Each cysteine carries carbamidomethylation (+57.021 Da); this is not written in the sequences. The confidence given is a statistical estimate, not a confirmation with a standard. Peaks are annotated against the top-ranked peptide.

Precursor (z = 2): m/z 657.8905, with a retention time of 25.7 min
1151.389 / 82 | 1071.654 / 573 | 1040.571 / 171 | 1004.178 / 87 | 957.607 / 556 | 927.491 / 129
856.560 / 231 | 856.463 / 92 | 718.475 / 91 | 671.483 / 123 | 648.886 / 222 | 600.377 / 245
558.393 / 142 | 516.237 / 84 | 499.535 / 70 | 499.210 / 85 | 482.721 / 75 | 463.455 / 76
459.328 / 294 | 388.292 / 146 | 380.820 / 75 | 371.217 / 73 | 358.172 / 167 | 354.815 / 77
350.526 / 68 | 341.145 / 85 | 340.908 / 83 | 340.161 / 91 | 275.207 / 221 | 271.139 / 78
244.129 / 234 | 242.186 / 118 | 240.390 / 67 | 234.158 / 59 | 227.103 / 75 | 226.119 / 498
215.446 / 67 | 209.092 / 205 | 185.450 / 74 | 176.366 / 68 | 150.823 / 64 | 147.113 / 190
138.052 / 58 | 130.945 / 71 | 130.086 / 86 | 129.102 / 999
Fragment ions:
y1: 147.113
y2: 275.207
y3: 388.292
y4: 459.328
y5: 558.393
y6: 671.483
y8: 856.560
y9: 957.607
y10: 1071.654
y11++: 600.377
b2: 244.129
b3: 358.172
b5: 516.237
b9: 927.491
b10: 1040.571
y1-H2O: 129.102
y1-NH3: 130.086
b2-H2O: 226.119
b2-NH3: 227.103
b3-H2O: 340.161
b3-NH3: 341.145
b5-NH3: 499.210
precursor-H2O++: 648.886
int LK: 242.186
Suggested sequence: DKNTGQLVALKK, 0.99
Mods: none | Elemental formula: C57H103N17O18 | Mass error: -0.2 ppm

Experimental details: Proteins were digested with trypsin. Instrument: Orbitrap Fusion.